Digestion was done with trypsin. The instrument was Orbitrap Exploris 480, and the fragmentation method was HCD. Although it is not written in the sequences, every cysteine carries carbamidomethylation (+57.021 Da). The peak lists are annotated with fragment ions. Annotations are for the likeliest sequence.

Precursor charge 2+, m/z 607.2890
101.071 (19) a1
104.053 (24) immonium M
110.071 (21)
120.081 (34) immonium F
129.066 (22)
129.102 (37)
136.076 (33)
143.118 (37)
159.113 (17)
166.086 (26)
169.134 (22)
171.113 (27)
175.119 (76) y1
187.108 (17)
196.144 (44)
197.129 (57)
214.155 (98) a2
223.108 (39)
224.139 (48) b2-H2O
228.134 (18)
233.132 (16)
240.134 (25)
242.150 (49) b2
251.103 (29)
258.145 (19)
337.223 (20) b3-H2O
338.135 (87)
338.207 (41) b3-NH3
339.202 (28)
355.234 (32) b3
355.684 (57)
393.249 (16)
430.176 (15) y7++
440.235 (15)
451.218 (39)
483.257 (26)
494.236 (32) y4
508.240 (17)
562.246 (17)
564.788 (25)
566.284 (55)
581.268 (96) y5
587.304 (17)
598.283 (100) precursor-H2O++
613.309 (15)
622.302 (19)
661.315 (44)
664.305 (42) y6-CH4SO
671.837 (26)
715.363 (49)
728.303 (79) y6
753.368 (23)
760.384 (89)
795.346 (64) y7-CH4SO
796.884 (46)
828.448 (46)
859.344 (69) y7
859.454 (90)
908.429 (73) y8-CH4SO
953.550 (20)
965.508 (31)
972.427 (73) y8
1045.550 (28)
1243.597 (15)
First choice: QLLMM[Oxidation]SGFDR
Confidence: 0.99
Mods: oxidation on M5
Elemental formula: C51H84N14O16S2
Theoretical neutral mass: 1212.5631 Da
Precursor mass error: +0.3 ppm
Share of listed intensity explained: 43%
Bonds covered: 6 of 9
Order not fixed by the main ion series: Q1-L2, G7-D9
Apparently also in the isolation window: AGVSYVDYHIQFHQR, 3+, precursor 607.30. Ions: b2 129.066, b3 228.134, y3 440.235, y4 587.304, y5 715.363, y6 828.448, y7 965.508, y9 1243.597